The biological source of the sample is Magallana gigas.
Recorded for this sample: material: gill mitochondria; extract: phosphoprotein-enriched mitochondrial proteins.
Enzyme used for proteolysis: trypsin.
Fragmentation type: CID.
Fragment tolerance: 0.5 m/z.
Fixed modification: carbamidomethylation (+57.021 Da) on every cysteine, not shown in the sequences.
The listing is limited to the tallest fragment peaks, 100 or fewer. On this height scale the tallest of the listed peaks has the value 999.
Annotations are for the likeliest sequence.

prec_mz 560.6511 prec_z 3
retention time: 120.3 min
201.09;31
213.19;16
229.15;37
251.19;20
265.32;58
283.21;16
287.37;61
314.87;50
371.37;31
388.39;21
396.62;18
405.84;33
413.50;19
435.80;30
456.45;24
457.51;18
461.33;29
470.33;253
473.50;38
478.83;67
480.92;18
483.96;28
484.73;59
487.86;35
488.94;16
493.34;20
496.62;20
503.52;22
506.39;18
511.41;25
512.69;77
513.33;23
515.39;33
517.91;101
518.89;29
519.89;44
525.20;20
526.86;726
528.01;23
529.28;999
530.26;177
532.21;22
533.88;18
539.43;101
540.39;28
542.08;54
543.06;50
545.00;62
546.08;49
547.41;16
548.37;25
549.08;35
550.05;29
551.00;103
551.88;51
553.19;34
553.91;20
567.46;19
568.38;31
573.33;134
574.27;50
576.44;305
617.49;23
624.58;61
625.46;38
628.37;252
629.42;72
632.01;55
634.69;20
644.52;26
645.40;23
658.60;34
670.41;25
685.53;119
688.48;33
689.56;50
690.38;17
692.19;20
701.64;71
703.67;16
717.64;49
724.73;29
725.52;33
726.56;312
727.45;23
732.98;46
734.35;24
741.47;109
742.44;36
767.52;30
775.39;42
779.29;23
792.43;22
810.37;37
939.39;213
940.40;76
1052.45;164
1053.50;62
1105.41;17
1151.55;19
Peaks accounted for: {"529.28": "y5", "628.37": "y6 +V", "741.47": "y7 +I", "435.80": "y8^2 +E", "519.89": "y10^2 +PA", "810.37": "b7", "939.39": "b8 +E", "470.33": "b8^2", "1052.45": "b9 +I", "526.86": "b9^2", "517.91": "b9-H2O^2", "576.44": "y11^2 or b10^2", "530.26": "y5 M+1", "629.42": "y6 M+1", "742.44": "y7 M+1", "940.40": "b8 M+1", "1053.50": "b9 M+1"}
Leading candidate: DYLHLPAEIVPATLK (confidence 0.99)
Modified residues: none
Theoretical neutral mass: 1678.9294 Da
Mass error: +1.2 ppm
Matched intensity: 53%
Bond coverage: 5 of 14
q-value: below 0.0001
Measured neutral mass: 1678.931 Da